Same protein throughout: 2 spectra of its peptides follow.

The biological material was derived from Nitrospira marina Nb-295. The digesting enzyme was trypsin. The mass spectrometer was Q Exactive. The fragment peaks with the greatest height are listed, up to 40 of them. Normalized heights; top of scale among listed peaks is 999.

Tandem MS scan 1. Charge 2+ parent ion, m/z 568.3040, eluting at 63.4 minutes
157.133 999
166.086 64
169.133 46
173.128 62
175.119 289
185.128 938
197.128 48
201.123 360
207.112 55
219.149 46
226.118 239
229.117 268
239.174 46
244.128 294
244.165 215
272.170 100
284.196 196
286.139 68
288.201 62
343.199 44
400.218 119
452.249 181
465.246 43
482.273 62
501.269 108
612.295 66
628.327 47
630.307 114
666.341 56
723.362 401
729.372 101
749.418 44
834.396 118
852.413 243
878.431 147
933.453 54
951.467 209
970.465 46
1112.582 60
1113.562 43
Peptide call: AIVEGVDKTGF
Certainty: 99%
Peak annotations:
- 157.133: a2
- 166.086: y1
- 185.128: b2
- 201.123: VE-28 internal
- 229.117: VE internal
- 244.128: DK internal
- 284.196: b3
- 286.139: VEG internal
- 400.218: GVDK internal
- 452.249: y4
- 666.341: y6
- 723.362: y7
- 834.396: y8-18
- 852.413: y8
- 933.453: y9-18
- 951.467: y9

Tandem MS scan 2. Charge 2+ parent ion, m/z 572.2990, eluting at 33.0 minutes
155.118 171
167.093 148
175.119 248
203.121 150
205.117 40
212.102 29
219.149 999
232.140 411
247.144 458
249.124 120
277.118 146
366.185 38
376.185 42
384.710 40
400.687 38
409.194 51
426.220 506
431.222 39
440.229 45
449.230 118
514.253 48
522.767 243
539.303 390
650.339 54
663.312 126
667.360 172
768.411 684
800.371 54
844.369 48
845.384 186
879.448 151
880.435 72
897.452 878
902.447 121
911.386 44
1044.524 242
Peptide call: VFETQIH(cam)GR
Certainty: 90%
Peak annotations:
- 175.119: y1
- 219.149: a2
- 232.140: y2
- 247.144: b2
- 249.124: FE-28 internal
- 277.118: FE internal
- 376.185: b3
- 384.710: y6^2
- 409.194: y3-17
- 426.220: y3
- 440.229: y7-18^2
- 449.230: y7^2
- 514.253: y8-17^2
- 522.767: y8^2
- 539.303: y4
- 650.339: y5-17
- 667.360: y5
- 768.411: y6
- 879.448: y7-18
- 880.435: y7-17
- 897.452: y7
- 1044.524: y8

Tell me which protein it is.
Nitrite oxidoreductase beta subunit (nxrB, U6BKS5).

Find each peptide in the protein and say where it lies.
AIVEGVDKTGF (136-146), VFETQIHGR (369-377).

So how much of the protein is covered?
20 out of 399 residues (5%).